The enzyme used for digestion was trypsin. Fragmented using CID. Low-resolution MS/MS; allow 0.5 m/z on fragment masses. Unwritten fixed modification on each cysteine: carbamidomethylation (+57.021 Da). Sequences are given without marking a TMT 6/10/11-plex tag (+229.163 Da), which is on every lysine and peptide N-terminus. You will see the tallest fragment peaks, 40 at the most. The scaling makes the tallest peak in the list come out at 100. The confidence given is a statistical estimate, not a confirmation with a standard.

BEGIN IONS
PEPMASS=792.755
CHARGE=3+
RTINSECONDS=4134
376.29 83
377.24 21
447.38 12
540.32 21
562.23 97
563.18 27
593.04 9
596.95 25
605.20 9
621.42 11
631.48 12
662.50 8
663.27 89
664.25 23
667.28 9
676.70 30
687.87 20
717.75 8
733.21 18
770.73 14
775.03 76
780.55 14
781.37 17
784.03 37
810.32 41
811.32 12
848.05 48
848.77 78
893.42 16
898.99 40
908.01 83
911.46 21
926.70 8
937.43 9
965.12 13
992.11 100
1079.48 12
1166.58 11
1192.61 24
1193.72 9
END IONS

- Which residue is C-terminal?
  That is lysine (K).

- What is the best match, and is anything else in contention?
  {"FPFSENQICLTFTWK": "99%"}

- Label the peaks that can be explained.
  * 376.29 = y1
* 540.32 = b7²⁺
* 562.23 = y2
* 563.18 = y2 iso1
* 593.04 = y7²⁺
* 596.95 = b8²⁺
* 621.42 = b3
* 663.27 = y3
* 664.25 = y3 iso1
* 676.70 = b9²⁺
* 733.21 = b10²⁺
* 770.73 = y10²⁺
* 775.03 = b11-H2O²⁺
* 784.03 = b11²⁺
* 810.32 = y4
* 811.32 = y4 iso1
* 893.42 = y5-H2O
* 898.99 = b13-H2O²⁺
* 908.01 = b13²⁺
* 911.46 = y5
* 1079.48 = b7
* 1192.61 = b8
* 1193.72 = b8 iso1

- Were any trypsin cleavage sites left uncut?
  Count: 0.

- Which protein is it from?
  Programmed cell death 6-interacting protein (PDCD6IP, Q8WUM4), residues 82 to 96.

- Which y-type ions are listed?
  y1, y2, y3, y4, y5, y7 and y10.

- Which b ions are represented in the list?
  b3, b7, b8, b9, b10, b11 and b13.